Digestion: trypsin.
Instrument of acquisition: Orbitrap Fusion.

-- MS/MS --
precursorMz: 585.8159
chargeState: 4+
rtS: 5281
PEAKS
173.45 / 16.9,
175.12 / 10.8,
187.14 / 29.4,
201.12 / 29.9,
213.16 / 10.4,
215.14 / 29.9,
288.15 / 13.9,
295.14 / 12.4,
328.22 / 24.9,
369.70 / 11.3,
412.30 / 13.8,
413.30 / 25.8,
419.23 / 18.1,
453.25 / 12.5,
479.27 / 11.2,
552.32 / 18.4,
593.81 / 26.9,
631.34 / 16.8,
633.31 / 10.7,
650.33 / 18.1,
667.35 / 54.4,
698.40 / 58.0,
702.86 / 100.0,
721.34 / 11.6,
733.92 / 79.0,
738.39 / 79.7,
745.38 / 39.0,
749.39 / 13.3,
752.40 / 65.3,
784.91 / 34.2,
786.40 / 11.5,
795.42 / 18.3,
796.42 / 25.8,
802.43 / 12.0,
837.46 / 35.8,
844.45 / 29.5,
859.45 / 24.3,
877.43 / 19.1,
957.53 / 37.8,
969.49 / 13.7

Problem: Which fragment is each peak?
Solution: {"y1": 175.12, "b7^2": 369.70, "b8^2": 419.23, "b4": 453.25, "b5": 552.32, "y10^2": 593.81, "y11^2": 667.35, "y12^2": 702.86, "b7": 738.39, "y13^2": 752.40, "b8": 837.46, "y15^2": 859.45}

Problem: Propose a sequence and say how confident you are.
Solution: ARPQVADVVAFNGQDKNELLR, 0.99

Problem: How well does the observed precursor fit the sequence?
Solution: The calculated value is m/z 585.8159, and the resulting error is 0.0 ppm.